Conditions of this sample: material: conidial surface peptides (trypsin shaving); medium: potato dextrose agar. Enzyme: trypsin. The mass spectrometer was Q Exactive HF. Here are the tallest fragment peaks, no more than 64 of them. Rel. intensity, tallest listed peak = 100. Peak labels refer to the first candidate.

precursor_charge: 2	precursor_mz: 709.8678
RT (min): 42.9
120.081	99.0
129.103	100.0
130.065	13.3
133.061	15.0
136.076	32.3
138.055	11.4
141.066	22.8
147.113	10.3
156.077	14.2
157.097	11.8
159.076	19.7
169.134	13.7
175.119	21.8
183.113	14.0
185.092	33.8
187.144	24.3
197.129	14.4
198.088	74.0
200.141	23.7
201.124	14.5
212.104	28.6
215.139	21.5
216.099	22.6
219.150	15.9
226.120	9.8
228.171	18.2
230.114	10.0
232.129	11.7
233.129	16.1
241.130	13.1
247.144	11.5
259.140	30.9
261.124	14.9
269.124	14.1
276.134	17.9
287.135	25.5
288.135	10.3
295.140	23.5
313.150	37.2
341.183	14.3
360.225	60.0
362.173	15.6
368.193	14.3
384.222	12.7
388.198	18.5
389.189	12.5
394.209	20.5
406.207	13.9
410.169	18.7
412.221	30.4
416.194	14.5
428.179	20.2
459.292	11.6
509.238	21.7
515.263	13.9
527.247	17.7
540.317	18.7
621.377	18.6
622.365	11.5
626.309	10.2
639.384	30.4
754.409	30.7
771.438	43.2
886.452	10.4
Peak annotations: [(120.081, "F immonium"), (133.061, "y1"), (141.066, "b2-H2O"), (159.076, "b2"), (198.088, "b3-H2O"), (212.104, "TGA-H2O internal"), (216.099, "b3"), (230.114, "TGA internal"), (232.129, "y2"), (259.140, "a4"), (269.124, "b4-H2O"), (276.134, "GAF internal"), (287.135, "b4"), (295.140, "PNT-H2O internal"), (313.150, "PNT internal"), (360.225, "y3"), (362.173, "FVD internal"), (412.221, "PNTV internal"), (416.194, "b5-H2O"), (428.179, "DPNT internal"), (459.292, "y4"), (515.263, "b6-H2O"), (540.317, "PNTVK internal"), (639.384, "PNTVKV internal"), (754.409, "y7-NH3"), (771.438, "y7")]
ID: GTGAFVDPNTVKVN
Estimated confidence: 99%
Mass error: +0.6 ppm; Intensity explained: 51%; Protein match: Dihydrolipoyl dehydrogenase (ALT_4640, A0AAN4PIT5); Precursor neutral mass: 1417.721 Da; Peptide ends: one end was not made by the enzyme